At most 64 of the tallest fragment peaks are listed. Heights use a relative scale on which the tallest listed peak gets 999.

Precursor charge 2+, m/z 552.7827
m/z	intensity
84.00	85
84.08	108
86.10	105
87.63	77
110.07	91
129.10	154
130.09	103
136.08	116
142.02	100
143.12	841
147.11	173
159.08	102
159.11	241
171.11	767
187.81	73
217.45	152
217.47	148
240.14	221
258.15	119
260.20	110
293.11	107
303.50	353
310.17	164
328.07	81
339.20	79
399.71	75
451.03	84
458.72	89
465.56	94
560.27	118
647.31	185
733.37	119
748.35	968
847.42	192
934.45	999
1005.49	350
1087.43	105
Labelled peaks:
y1 +K	147.11
y2 +Y	310.17
y4 +SY	560.27
y5 +S	647.31
y6 +T	748.35
y7 +V	847.42
y8 +S	934.45
y9 +A	1005.49
b2 +VA	171.11
b3 +S	258.15
y1-H2O	129.10
y1-NH3	130.09
y8-H2O++	458.72
b3-H2O	240.14
b4-H2O	339.20
a2	143.12
AS internal	159.08
imm. K-NH3	84.08
imm. Y	136.08
Leading candidate: VASVTSSYYK
Posterior probability: 99%
Mods: none; Calculated monoisotopic mass: 1103.5499 Da; Share of listed intensity explained: 73%; Protein match: RabX6, isoform B (RabX6, M9PE35); Protein positions: 72-81; Protein's organism: Drosophila melanogaster; Residues the ladder does not order: S7-Y8

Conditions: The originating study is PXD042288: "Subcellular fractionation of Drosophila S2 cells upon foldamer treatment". The specimen is from Drosophila melanogaster. Recorded for this sample: material: cultured cells; medium: Schneider's Drosophila medium; time: 48 h. The protease used was trypsin. Instrument: Q Exactive HF (fragmentation by HCD).